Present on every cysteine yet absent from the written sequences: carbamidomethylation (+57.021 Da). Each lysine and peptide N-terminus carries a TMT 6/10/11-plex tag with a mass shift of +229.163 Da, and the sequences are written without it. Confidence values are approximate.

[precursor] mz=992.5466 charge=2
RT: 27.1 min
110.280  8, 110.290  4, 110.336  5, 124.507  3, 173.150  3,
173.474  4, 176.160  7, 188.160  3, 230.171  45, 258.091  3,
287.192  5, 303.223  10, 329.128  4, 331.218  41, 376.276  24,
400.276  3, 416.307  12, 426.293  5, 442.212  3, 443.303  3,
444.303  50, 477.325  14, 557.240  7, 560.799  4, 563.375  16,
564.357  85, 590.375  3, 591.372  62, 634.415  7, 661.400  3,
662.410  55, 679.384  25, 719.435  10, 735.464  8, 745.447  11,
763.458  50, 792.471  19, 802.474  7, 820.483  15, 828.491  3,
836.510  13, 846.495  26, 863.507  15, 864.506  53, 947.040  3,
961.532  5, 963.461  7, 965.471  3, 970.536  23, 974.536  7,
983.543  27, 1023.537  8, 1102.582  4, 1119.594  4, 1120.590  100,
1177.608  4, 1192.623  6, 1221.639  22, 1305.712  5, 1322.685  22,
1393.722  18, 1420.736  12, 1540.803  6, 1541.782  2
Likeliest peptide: TLFATTPCALDSTK (prob. 0.99)
Modified residues: only the fixed ones
Elemental formula: C82[13C]8H148N18[15N]2O27S
Precursor mass error: +1.7 ppm
Bonds covered: 13 of 13
Neutral mass: 1983.079 Da
Interpreted peaks: 230.171 cleaved tag, 258.091 PC internal, 303.223 a1, 329.128 PCA internal, 331.218 b1, 376.276 y1, 416.307 a2, 426.293 b2-H2O, 442.212 PCAL internal, 444.303 b2, 477.325 y2, 557.240 PCALD internal, 560.799 y8 2+, 563.375 a3, 564.357 y3, 591.372 b3, 634.415 a4, 662.410 b4, 679.384 y4, 735.464 a5, 745.447 b5-H2O, 763.458 b5, 792.471 y5, 836.510 a6, 846.495 b6-H2O, 863.507 y6, 864.506 b6, 983.543 prec-H2O 2+, 1023.537 y7, 1102.582 y8-H2O, 1120.590 y8, 1192.623 b9, 1221.639 y9, 1305.712 b10, 1322.685 y10, 1393.722 y11, 1420.736 b11, 1540.803 y12

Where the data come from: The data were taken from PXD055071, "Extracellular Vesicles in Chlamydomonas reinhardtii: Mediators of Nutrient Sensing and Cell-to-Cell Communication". The sample analysed here came from Chlamydomonas reinhardtii. The sample: material: extracellular vesicles from culture medium. Proteins were digested with trypsin. Mass spectrometer: Orbitrap Fusion. Fragmentation method: HCD.